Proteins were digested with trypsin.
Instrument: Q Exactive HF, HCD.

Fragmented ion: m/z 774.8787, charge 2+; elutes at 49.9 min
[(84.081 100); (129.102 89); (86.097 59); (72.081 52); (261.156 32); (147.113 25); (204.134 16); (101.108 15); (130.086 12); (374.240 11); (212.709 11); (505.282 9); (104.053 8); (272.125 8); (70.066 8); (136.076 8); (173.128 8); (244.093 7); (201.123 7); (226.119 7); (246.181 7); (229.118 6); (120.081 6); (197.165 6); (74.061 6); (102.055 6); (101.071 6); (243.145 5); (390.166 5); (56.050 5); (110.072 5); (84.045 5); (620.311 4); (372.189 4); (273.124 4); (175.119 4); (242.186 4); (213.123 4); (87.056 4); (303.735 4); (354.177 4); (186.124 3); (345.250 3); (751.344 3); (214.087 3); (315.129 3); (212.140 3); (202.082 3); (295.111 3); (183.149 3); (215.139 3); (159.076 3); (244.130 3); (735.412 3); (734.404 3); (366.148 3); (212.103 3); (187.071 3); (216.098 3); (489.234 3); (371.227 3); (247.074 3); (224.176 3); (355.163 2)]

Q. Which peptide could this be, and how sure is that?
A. KNEAQQVMDMLGGK 0.99

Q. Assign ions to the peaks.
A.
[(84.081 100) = immonium K-NH3; (129.102 89) = y1-H2O; (86.097 59) = immonium L/I; (72.081 52) = immonium V; (261.156 32) = y3; (147.113 25) = y1; (204.134 16) = y2; (101.108 15) = a1; (130.086 12) = y1-NH3; (374.240 11) = y4; (212.709 11) = unassigned; (505.282 9) = y5; (104.053 8) = immonium M; (272.125 8) = unassigned; (70.066 8) = unassigned; (136.076 8) = unassigned; (173.128 8) = unassigned; (244.093 7) = int NE; (201.123 7) = unassigned; (226.119 7) = b2-NH3; (246.181 7) = unassigned; (229.118 6) = unassigned; (120.081 6) = unassigned; (197.165 6) = unassigned; (74.061 6) = unassigned; (102.055 6) = immonium E; (101.071 6) = immonium Q; (243.145 5) = b2; (390.166 5) = unassigned; (56.050 5) = unassigned; (110.072 5) = unassigned; (84.045 5) = immonium E-H2O; (620.311 4) = y6; (372.189 4) = b3; (273.124 4) = unassigned; (175.119 4) = unassigned; (242.186 4) = unassigned; (213.123 4) = unassigned; (87.056 4) = immonium N; (303.735 4) = unassigned; (354.177 4) = b3-H2O; (186.124 3) = y2-H2O; (345.250 3) = unassigned; (751.344 3) = y7; (214.087 3) = unassigned; (315.129 3) = int NEA; (212.140 3) = unassigned; (202.082 3) = unassigned; (295.111 3) = unassigned; (183.149 3) = unassigned; (215.139 3) = unassigned; (159.076 3) = unassigned; (244.130 3) = y3-NH3; (735.412 3) = unassigned; (734.404 3) = unassigned; (366.148 3) = unassigned; (212.103 3) = unassigned; (187.071 3) = unassigned; (216.098 3) = int NE-CO; (489.234 3) = unassigned; (371.227 3) = unassigned; (247.074 3) = int MD; (224.176 3) = unassigned; (355.163 2) = b3-NH3]

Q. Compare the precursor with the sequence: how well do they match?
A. The calculated value is m/z 774.8791, and the resulting error is -0.5 ppm.

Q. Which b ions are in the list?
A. b2 and b3.